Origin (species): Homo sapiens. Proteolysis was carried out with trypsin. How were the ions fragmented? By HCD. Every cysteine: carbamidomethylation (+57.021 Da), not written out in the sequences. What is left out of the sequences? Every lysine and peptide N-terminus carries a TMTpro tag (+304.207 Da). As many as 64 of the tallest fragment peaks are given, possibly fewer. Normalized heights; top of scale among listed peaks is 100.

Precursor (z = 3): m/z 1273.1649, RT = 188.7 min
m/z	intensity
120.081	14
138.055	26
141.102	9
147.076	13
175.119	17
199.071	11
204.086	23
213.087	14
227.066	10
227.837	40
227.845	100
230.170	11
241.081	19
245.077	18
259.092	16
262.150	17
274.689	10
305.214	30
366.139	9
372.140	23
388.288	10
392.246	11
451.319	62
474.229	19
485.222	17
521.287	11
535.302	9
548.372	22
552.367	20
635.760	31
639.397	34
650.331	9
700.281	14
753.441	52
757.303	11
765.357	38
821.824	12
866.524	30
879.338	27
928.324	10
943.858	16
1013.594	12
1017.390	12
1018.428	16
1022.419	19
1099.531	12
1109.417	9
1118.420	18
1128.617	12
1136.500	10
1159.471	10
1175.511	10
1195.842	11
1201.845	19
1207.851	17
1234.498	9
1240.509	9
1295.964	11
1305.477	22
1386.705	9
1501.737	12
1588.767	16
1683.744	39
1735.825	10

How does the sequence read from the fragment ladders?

Precursor neutral mass is 3816.473 Da (m/z 1273.1649, charge state 3+).

Start at 19.018 (water plus a proton) and follow the y series from the C-terminus:
y1 451.319: +432.301 = K(+304.21)
y2 552.367: +101.048 = T
y3 639.397: +87.030 = S
y4 753.441: +114.044 = N
y5 866.524: +113.083 = L/I
y6 1013.594: +147.070 = F
y7 1128.617: +115.023 = D
y9 1386.705: +258.088 = a mass that would fit E + E
y10 1501.737: +115.032 = D
y11 1588.767: +87.030 = S
y12 1735.825: +147.058 = F
Subtract the last y ion from the whole peptide (MH+): 2081.66 = a gap, left open

Start at 1.007 (a proton) and follow the b series from the N-terminus:
b1 392.246: +391.239 = S with the terminal +304.21
b2 521.287: +129.041 = E
b3 650.331: +129.044 = E
b4 765.357: +115.026 = D

Given the precursor mass, the b ion at 765.357 and the y ion at 1735.825 break bonds that are 1317.31 apart: a gap, left open

Partial sequence: SEED<1317.31>FSD<258.088>DFLNSTK. Mass does not tell L from I, so L stands for either.

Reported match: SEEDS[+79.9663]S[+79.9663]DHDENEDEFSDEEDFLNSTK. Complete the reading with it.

1317.31: S[+79.9663]S[+79.9663]DHDENEDE, 1317.307 by calculation
258.088: EE, 258.085 by calculation
Peptide mass: 3816.486 Da (calculated).

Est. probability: 0.99
Peak identities: y1 = 451.319 | y4 = 753.441 | b4 = 765.357 | y3 = 639.397 | cleaved tag = 305.214 | y5 = 866.524 | y2 = 552.367 | y11 = 1588.767 | F immonium = 120.081 | y7 = 1128.617 | y6 = 1013.594 | y10 = 1501.737 | b2 = 521.287 | b1 = 392.246 | b13-H3PO4++ = 928.324 | y12 = 1735.825 | b3 = 650.331 | precursor-H3PO4+++ = 1240.509 | y9 = 1386.705